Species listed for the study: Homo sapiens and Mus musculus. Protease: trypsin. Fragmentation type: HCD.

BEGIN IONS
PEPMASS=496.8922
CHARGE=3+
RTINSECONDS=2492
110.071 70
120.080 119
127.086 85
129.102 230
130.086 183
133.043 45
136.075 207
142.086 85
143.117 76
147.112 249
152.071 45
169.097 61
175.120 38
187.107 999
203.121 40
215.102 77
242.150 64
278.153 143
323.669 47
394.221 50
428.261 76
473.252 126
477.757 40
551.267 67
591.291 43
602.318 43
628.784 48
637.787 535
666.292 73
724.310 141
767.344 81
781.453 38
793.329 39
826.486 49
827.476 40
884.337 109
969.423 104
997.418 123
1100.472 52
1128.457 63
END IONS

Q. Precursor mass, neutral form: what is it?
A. By the relation M = (m/z − 1.00728) × 3, M is 1487.655 Da.

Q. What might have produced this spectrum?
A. DVYRGMTDC[Carbamidomethyl]LMK
Certainty: very strong

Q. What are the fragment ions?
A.
y1: 147.112
y2: 278.153
y4: 551.267
y5: 666.292
y6: 767.344
y10 2+: 637.787
b2: 215.102
b5: 591.291
y1-H2O: 129.102
y1-NH3: 130.086
y10-H2O 2+: 628.784
a2: 187.107
imm C(cam): 133.043
imm Y: 136.075